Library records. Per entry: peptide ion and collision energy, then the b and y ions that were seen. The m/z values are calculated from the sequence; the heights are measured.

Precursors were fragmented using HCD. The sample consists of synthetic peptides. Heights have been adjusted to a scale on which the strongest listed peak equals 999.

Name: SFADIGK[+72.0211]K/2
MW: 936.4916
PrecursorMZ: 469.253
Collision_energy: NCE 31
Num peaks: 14
147.113 165 y1
235.108 550 b2
306.145 69 b3
347.229 122 y2
352.203 16 y6^2
404.250 342 y3
421.172 61 b4
425.737 11 y7^2
517.334 387 y4
534.256 6 b5
591.277 1 b6
632.361 310 y5
703.398 999 y6
850.467 17 y7

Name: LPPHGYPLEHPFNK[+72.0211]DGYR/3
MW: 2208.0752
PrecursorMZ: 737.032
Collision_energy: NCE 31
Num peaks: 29
175.119 999 y1
211.144 630 b2
308.197 55 b3
338.182 115 y2
381.700 18 b7^2
395.204 470 y3
486.233 51 y7^2
510.231 140 y4
534.759 461 y8^2
603.289 131 y9^2
665.341 93 b6
693.354 565 b12^2
710.347 210 y5
724.352 100 y11^2
772.878 419 y12^2
824.390 309 y6
854.410 196 y13^2
875.477 54 b8
882.921 160 y14^2
951.450 163 y15^2
971.458 185 y7
999.977 525 y16^2
1004.520 57 b9
1017.989 209 b17^2
1068.511 756 y8
1205.570 183 y9
1334.612 65 y10
1544.749 98 y12
1764.834 54 y14

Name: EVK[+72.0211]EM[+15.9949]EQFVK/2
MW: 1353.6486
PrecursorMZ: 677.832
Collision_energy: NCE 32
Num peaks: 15
147.113 999 y1
229.118 260 b2
246.181 375 y2
393.250 427 y3
429.234 179 b3
521.308 190 y4
563.776 384 y8^2
604.779 40 b9^2
613.310 12 y9^2
650.351 273 y5
797.386 602 y6
834.355 5 b6
926.429 693 y7
962.414 14 b7
1126.545 241 y8

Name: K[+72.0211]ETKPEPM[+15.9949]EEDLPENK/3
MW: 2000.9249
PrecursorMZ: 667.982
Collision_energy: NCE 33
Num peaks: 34
131.081 19 y2^2
147.113 160 y1
244.129 163 y4^2
261.156 487 y2
328.684 21 b5^2
330.166 407 b2
390.198 56 y3
393.206 45 b6^2
431.214 214 b3
441.732 163 b7^2
487.251 999 y4
515.250 124 b8^2
559.309 50 b4
579.771 101 b9^2
600.335 335 y5
609.271 336 y10^2
644.292 57 b10^2
656.361 26 b5
701.806 159 b11^2
715.362 211 y6
722.319 103 y12^2
785.404 468 b6
836.890 74 y14^2
844.405 202 y7
882.457 13 b7
901.412 43 y15^2
973.447 254 y8
1029.492 64 b8
1120.483 76 y9
1158.535 28 b9
1217.535 117 y10
1402.604 59 b11
1443.631 79 y12
1515.688 43 b12

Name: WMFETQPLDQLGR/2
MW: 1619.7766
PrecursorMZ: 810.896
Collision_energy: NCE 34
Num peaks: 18
175.119 116 y1
232.140 56 y2
318.127 253 b2
345.224 57 y3
351.201 11 y6^2
399.727 26 y7^2
465.195 58 b3
473.283 253 y4
588.310 74 y5
594.238 24 b4
695.286 11 b5
701.394 33 y6
798.447 999 y7
926.505 149 y8
1027.553 386 y9
1156.596 240 y10
1303.664 533 y11
1434.705 97 y12

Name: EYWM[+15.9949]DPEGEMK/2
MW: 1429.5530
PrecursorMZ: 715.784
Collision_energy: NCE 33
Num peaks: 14
147.113 140 y1
278.153 183 y2
293.113 84 b2
407.196 28 y3
464.217 185 y4
479.193 26 b3
569.731 59 y9^2
593.260 46 y5
626.228 12 b4
690.313 999 y6
805.340 395 y7
952.375 305 y8
967.350 11 b7
1138.454 120 y9

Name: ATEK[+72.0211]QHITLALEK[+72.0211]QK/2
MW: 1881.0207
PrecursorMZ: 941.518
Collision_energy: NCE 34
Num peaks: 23
147.113 316 y1
173.092 152 b2
275.171 369 y2
475.287 677 y3
502.251 156 b4
604.330 397 y4
630.309 210 b5
717.414 377 y5
767.368 646 b6
788.451 449 y6
790.954 261 y12^2
880.452 581 b7
901.535 167 y7
981.500 296 b8
1002.583 999 y8
1094.584 284 b9
1115.667 599 y9
1165.621 646 b10
1252.726 683 y10
1278.705 342 b11
1380.785 186 y11
1407.748 446 b12
1607.864 270 b13